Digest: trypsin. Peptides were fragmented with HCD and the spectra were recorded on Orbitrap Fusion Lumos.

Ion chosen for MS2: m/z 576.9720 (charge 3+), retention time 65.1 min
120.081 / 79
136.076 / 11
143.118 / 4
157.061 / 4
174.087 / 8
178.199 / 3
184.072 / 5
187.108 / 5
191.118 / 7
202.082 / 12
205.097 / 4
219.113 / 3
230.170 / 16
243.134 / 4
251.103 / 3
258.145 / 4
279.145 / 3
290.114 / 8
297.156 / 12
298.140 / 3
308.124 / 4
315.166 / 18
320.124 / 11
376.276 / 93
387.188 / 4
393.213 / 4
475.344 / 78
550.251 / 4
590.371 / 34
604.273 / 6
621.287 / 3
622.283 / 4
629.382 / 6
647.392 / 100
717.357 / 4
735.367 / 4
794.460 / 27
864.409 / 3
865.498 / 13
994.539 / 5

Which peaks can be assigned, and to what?
y4 647.392, y1 376.276, immonium F 120.081, y2 475.344, y3 590.371, y5 794.460, b3 315.166, intact tag 230.170, y6 865.498, b3-H2O 297.156, b2 202.082, int FGD 320.124, immonium Y 136.076, a2 174.087, int YSG-H2O 290.114, int AF-CO 191.118, b6-H2O 604.273, y4-H2O 629.382, b2-H2O 184.072, y7 994.539, int YSG 308.124, b6 622.283, int SGL 258.145, int FG 205.097, int SGLE 387.188, b7-H2O 717.357, int LE 243.134, b7 735.367, b3-NH3 298.140, int AF 219.113, b8 864.409, int YS 251.103

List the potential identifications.
1. NSIYSGLEAFGDVK(+229.16): confident